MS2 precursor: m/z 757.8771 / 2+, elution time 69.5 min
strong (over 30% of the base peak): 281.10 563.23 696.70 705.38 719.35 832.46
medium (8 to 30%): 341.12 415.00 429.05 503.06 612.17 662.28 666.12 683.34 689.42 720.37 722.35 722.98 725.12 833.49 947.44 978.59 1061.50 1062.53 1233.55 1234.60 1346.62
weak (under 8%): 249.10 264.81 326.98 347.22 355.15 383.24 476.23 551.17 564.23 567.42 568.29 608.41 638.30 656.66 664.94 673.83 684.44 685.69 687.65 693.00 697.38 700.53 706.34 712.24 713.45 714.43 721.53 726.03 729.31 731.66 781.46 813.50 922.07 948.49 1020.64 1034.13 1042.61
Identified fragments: 347.22 -> y(3) +ATR, 476.23 -> y(4) +E, 563.23 -> y(5) +S, 662.28 -> y(6) +V, 719.35 -> y(7) +G, 832.46 -> y(8) +I, 947.44 -> y(9) +D, 1061.50 -> y(10) +N, 1233.55 -> y(11) +D(cam), 1346.62 -> y(12) +L, 673.83 -> y(12)^2, 722.35 -> y(13)^2 +P, 568.29 -> b(5), 683.34 -> b(6) +D, 551.17 -> b(5)-NH3, 666.12 -> b(6)-NH3, 564.23 -> y(5) iso1, 684.44 -> b(6) iso1, 720.37 -> y(7) iso1, 833.49 -> y(8) iso1, 948.49 -> y(9) iso1, 1062.53 -> y(10) iso1, 1234.60 -> y(11) iso1
Possible identities:
  APLD(cam)NDIGVSEATR: highly likely
Chemical formula: C62H103N19O25 | Precursor mass error: +1.6 ppm | Matched intensity: 45% | Backbone bonds with an ion: 11 of 13 | Measured neutral mass: 1513.740 Da | Residues the ladder does not order: A12-R14

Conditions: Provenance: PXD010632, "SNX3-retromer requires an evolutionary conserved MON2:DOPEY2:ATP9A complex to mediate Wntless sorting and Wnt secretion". Organism of origin: Homo sapiens. Recorded for this sample: strain: RPE-1; material: cell lysate; extract: GFP nanotrap immunoprecipitation; silac channels: GFP (light), GFP-SNX3 (medium), GFP-SNX12 (heavy). Peptides were produced with trypsin as the protease. For these measurements the instrument was LTQ Orbitrap Velos and fragmentation was done by CID. Expect fragment mass errors of up to 0.5 m/z.